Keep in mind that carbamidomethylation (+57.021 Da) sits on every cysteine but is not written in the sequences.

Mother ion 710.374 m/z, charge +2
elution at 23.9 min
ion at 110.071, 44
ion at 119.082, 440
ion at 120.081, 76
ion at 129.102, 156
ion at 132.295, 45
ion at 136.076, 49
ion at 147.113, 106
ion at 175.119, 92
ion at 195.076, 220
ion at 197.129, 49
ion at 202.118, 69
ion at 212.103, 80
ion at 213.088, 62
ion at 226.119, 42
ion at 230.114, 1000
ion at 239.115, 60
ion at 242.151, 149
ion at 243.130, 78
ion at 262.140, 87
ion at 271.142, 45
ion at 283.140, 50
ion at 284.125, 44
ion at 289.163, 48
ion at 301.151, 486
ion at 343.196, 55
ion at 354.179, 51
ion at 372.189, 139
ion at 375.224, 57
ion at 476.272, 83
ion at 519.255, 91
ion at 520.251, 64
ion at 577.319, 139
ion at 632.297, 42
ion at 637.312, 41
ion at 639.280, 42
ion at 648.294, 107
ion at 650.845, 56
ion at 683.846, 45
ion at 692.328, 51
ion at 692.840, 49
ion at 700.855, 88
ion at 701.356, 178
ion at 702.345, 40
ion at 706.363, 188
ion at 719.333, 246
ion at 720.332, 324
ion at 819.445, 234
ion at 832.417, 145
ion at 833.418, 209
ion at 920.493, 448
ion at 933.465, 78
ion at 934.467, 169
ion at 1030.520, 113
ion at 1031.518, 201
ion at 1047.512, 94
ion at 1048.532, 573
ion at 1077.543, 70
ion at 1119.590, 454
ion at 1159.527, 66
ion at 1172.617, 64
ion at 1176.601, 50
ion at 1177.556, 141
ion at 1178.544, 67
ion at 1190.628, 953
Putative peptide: TQAAQTLETTLDK
Match confidence: fairly confident
Alternative assignments: none in contention
Modifications: none
Formula: C59H102N16O24
Theoretical neutral mass: 1418.7253 Da
Bonds covered: 11 of 12
Observed mass: 1418.733 Da
Order taken from the database: T1-Q2
Labelled peaks: 129.102 -> y1-H2O; 147.113 -> y1; 202.118 -> a2; 212.103 -> b2-H2O; 213.088 -> b2-NH3; 230.114 -> b2; 262.140 -> y2; 271.142 -> int QAA; 283.140 -> b3-H2O; 284.125 -> b3-NH3; 301.151 -> b3; 343.196 -> int QTL; 354.179 -> b4-H2O; 372.189 -> b4; 375.224 -> y3; 476.272 -> y4; 577.319 -> y5; 650.845 -> y12-H2O++; 706.363 -> y6; 819.445 -> y7; 920.493 -> y8; 1031.518 -> y9-NH3; 1119.590 -> y10; 1172.617 -> y11-H2O; 1190.628 -> y11
Another precursor seems to contribute: GALENTLAETENR, 2+, precursor 709.35. Ions: 175.119 -> y1; 242.151 -> b3; 289.163 -> y2; 519.255 -> y4; 648.294 -> y5; 719.333 -> y6; 832.417 -> y7; 933.465 -> y8; 1047.512 -> y9

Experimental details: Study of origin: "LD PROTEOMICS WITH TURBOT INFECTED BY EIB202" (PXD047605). Sample origin: Scophthalmus maximus. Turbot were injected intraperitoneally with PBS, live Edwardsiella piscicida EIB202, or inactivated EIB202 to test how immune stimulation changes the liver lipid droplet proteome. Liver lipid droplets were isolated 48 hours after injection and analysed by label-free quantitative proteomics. Recorded for this sample: material: liver lipid droplets; time: 48 hours post-injection; treatment: PBS injection (control). For digestion, trypsin was used. Acquisition: HCD on Q Exactive HF.